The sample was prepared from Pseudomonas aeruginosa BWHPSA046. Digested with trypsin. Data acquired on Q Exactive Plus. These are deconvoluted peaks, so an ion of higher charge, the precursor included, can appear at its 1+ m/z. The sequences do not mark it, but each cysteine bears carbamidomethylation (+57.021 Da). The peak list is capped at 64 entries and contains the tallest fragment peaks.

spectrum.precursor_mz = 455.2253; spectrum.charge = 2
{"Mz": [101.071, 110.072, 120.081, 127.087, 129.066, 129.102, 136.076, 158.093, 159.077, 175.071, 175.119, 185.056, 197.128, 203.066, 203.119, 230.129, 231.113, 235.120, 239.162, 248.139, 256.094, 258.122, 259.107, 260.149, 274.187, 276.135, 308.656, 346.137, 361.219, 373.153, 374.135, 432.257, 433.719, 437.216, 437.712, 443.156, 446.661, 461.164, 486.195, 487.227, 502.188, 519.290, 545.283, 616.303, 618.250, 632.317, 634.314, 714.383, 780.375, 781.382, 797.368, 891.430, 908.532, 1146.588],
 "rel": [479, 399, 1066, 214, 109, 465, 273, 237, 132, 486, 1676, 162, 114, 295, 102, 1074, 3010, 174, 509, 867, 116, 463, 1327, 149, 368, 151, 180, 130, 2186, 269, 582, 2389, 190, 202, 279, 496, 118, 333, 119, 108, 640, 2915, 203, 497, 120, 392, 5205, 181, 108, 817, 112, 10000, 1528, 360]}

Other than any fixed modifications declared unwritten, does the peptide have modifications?
Negative.

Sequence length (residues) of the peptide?
Residues: 8.

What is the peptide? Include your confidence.
QFDSASVR (near certain)

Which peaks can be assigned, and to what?
101.071 -> a1; 120.081 -> Imm-F; 158.093 -> y1-NH3; 159.077 -> internal-SA; 175.071 -> internal-DS-CO; 175.119 -> y1; 185.056 -> internal-DS-H2O; 203.066 -> internal-DS; 248.139 -> a2; 258.122 -> b2-H2O; 259.107 -> b2-NH3; 260.149 -> y5^2; 274.187 -> y2; 276.135 -> b2; 308.656 -> y6-H2O^2; 361.219 -> y3; 373.153 -> b3-H2O; 374.135 -> b3-NH3; 432.257 -> y4; 461.164 -> b4-NH3; 519.290 -> y5; 616.303 -> y6-H2O; 618.250 -> b6-H2O; 634.314 -> y6; 781.382 -> y7